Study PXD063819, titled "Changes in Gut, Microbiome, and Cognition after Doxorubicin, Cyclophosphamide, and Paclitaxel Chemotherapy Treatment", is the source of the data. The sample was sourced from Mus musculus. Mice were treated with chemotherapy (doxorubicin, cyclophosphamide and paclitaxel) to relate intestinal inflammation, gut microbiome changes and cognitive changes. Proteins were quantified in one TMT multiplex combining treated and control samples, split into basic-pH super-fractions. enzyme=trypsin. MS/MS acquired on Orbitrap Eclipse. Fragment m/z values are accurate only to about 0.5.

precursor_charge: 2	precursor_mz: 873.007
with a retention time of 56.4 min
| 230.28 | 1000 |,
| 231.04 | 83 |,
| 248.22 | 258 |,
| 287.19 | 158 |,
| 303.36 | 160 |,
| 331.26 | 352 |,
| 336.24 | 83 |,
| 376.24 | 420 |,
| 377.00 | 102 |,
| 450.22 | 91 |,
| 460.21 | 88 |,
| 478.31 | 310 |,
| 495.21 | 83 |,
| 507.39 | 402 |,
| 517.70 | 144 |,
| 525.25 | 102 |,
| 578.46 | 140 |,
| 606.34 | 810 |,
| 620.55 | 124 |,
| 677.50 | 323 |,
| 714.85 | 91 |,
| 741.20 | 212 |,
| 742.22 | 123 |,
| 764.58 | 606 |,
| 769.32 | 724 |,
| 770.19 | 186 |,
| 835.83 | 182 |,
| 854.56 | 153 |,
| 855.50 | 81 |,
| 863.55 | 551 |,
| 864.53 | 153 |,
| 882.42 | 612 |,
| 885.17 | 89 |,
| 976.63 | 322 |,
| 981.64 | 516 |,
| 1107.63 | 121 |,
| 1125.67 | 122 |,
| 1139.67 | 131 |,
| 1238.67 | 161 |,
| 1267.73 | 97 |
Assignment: [+229.1629]-TFQYIVSGIMK[+229.1629] (near certain, 99%)
Mods: a TMT 6/10/11-plex tag on the N-terminus and a TMT 6/10/11-plex tag on K11; Molecular formula: C76[13C]8H135N15[15N]2O20S; Monoisotopic mass: 1743.9999 Da; Intensity explained: 72%; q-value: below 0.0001; From protein: Neutral ceramidase (Asah2, Q9JHE3); Taxon: Mus musculus; Precursor neutral mass: 1743.999 Da; Stretches of unproven order: none
Annotation: {"y1": 376.24, "y2": 507.39, "y3": 620.55, "y4": 677.50, "y5": 764.58, "y6": 863.55, "y7": 976.63, "y8": 1139.67, "y9": 1267.73, "b1": 331.26, "b2": 478.31, "b3": 606.34, "b4": 769.32, "b5": 882.42, "b6": 981.64, "b8": 1125.67, "b9": 1238.67, "b2-18": 460.21, "b8-18": 1107.63, "a1": 303.36, "a2": 450.22, "a3": 578.46, "a5": 854.56, "b4 M+1": 770.19}